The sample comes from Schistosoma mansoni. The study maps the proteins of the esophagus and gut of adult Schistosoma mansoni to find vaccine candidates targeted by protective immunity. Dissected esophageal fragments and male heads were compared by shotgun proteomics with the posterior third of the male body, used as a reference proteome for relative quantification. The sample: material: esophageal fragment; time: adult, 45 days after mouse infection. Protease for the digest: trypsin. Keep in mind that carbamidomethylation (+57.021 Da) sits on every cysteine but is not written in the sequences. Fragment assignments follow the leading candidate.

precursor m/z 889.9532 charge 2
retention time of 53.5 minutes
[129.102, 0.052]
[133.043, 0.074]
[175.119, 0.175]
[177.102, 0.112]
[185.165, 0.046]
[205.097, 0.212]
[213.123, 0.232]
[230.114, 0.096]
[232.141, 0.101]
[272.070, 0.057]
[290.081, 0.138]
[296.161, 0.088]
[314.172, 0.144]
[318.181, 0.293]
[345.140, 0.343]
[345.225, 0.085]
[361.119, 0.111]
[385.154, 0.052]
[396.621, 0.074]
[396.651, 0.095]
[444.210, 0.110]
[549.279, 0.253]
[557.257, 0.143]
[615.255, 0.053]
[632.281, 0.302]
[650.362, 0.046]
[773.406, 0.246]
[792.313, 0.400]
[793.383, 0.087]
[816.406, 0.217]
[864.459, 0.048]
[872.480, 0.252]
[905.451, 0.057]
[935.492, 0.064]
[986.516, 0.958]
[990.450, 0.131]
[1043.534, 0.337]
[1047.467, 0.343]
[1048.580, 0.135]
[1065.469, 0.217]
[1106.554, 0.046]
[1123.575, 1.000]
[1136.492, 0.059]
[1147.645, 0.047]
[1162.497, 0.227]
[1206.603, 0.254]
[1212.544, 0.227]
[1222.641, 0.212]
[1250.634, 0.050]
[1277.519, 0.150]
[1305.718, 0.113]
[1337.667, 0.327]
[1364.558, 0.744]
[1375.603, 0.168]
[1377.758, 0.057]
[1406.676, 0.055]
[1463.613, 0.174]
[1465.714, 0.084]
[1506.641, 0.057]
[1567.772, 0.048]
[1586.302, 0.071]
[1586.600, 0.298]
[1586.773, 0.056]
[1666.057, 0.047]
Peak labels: y1 175.119, b2 213.123, y2 232.141, b3-H2O 296.161, b3 314.172, internal-TQD 345.140, y3 345.225, internal-VTQD 444.210, b5 557.257, y6 773.406, b7 793.383, y7 872.480, y8 986.516, y9-NH3 1106.554, y9 1123.575, y10 1222.641, y11 1337.667, y12 1465.714, b14-H2O 1586.773
Call: (ac)-AVTQDVHNVNWQLGR
Conf.: firm, 99%
Modified residues: acetylation on the N-terminus | Calculated mass: 1777.8860 Da | Backbone bonds with an ion: 11 of 14 | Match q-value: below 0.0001 | From protein: Acetyl-CoA carboxylase (A0A3Q0KKN1) | Species: Schistosoma mansoni | Residues the ladder does not order: A1-V2, N10-Q12
Probable co-eluting peptide: GFLVSDDGVVCPECAR, 2+, precursor 890.90. Ions: b2 205.097, b3 318.181, y5 632.281, y6 792.313, y8 990.450, y9 1047.467, y10 1162.497, y11 1277.519, y12 1364.558